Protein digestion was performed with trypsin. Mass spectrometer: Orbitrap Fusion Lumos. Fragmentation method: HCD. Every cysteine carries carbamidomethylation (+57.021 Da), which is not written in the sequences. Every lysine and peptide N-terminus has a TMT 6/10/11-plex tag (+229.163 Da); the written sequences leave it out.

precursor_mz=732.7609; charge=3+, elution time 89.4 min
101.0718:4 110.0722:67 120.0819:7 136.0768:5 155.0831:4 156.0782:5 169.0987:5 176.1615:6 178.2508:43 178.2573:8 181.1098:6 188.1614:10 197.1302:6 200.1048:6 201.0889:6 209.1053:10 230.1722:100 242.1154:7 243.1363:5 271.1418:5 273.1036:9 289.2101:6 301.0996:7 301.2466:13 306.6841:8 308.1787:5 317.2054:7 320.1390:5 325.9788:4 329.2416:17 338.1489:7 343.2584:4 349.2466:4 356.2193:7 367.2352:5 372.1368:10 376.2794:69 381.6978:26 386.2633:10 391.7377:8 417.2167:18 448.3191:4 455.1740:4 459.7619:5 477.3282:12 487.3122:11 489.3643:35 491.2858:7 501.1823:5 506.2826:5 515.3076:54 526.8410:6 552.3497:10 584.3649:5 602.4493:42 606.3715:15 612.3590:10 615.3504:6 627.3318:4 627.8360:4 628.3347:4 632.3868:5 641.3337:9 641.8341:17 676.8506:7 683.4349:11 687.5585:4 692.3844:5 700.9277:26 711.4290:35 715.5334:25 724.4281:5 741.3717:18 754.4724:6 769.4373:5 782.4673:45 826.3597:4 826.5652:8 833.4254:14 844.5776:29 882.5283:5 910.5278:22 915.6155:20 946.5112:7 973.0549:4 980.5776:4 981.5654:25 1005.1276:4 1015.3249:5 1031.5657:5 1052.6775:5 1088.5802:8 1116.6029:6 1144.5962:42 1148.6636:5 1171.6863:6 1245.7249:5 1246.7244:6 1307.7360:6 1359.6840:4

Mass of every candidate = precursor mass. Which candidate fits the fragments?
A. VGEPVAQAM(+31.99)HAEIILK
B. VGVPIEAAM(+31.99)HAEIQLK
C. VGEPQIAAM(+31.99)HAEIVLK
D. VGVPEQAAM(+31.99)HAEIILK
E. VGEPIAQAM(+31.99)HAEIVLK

Candidate A.

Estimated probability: 90%
Peak labels: 101.0718 imm. Q | 110.0722 imm. H | 181.1098 internal HA-CO | 197.1302 internal PV | 200.1048 internal AQ | 201.0889 internal AE | 209.1053 internal HA | 230.1722 cleaved tag | 243.1363 internal EI | 271.1418 internal AQA | 273.1036 internal M(+31.99)H-CO | 301.0996 internal M(+31.99)H | 301.2466 a1 | 320.1390 internal HAE-H2O | 329.2416 b1 | 338.1489 internal HAE | 356.2193 internal EII | 372.1368 internal AM(+31.99)H | 376.2794 y1 | 386.2633 b2 | 487.3122 a3 | 489.3643 y2 | 501.1823 internal M(+31.99)HAE | 515.3076 b3 | 526.8410 y7²⁺ | 584.3649 a4 | 602.4493 y3 | 612.3590 b4 | 641.3337 b10²⁺ | 676.8506 b11²⁺ | 683.4349 a5 | 711.4290 b5 | 715.5334 y4 | 741.3717 b12²⁺ | 754.4724 a6 | 782.4673 b6 | 826.5652 y5-H2O | 844.5776 y5 | 882.5283 a7 | 910.5278 b7 | 915.6155 y6 | 981.5654 b8 | 1052.6775 y7 | 1116.6029 a9 | 1144.5962 b9